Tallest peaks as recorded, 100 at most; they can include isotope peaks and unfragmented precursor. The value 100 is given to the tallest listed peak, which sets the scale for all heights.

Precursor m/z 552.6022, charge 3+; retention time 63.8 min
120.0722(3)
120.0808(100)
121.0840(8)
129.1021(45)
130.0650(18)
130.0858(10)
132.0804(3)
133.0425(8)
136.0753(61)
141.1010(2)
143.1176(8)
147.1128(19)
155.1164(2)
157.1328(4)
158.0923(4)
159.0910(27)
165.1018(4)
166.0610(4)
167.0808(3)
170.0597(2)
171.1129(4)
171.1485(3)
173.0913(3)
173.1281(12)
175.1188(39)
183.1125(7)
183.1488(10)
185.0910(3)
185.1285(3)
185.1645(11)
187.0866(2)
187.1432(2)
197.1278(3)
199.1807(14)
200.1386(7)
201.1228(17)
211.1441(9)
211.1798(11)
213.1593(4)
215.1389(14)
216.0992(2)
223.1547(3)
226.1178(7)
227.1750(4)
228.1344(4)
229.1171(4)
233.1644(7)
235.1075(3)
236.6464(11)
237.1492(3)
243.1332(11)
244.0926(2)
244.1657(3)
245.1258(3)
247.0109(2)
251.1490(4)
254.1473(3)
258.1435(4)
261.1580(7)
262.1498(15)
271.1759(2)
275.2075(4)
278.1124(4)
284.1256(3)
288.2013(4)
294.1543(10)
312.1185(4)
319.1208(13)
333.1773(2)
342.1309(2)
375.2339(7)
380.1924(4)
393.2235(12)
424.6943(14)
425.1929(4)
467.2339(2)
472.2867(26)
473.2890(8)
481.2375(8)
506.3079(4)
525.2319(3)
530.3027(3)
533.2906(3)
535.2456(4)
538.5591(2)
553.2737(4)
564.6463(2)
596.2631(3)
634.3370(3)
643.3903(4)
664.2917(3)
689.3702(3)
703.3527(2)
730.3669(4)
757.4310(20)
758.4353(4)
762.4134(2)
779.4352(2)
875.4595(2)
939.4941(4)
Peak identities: 175.1188: y1; 262.1498: y2; 535.2456: y5; 664.2917: y6; 294.1543: b2; 393.2235: b3; 506.3079: b4; 158.0923: y1-NH3; 245.1258: y2-NH3; 216.0992: y4-NH3 2+; 129.1021: a1; 159.0910: Imm-W
Rank 1: (cam)-VHVLWWNESADSR
ID confidence: about even, 55%
Observed mass: 1654.785 Da

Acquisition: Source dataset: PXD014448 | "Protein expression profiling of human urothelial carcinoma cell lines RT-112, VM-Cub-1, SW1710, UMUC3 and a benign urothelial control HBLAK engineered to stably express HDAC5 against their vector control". Taxonomy: Homo sapiens. Recorded for this sample: strain: HBLAK; material: cultured cells; genotype: empty vector control; health: benign urothelial; medium: CnT-Prime epithelial culture medium. The proteins underwent trypsin digestion. Fragmentation: HCD; instrument: Q Exactive.